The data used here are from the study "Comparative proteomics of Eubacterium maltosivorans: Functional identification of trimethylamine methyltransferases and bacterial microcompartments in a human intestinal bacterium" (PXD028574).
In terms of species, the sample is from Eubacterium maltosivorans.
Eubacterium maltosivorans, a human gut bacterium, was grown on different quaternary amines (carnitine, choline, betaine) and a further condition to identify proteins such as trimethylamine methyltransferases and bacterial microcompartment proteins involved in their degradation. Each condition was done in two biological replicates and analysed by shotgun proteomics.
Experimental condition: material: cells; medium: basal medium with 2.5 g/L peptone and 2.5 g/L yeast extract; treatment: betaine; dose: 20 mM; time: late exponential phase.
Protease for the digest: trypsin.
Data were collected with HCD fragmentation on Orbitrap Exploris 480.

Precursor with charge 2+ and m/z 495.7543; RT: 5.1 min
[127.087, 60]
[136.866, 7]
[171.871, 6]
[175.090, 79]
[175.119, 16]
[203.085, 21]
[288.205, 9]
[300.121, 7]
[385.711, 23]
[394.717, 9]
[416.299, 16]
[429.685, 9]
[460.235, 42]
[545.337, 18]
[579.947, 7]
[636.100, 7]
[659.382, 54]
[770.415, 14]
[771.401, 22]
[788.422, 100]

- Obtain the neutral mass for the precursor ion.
  989.494 Da, the result of (m/z minus 1.00728) times 2.

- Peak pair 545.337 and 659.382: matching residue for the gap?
  The gap equals 114.045 and corresponds to asparagine (N), which has a residue mass of 114.043.

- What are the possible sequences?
  AMENEKIR (confident)

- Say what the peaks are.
    175.09 a2
  175.12 y1
  203.09 b2
  288.21 y2
  385.71 y6-H2O(2+)
  394.72 y6(2+)
  416.30 y3
  460.24 y7(2+)
  545.34 y4
  659.38 y5
  770.42 y6-H2O
  771.40 y6-NH3
  788.42 y6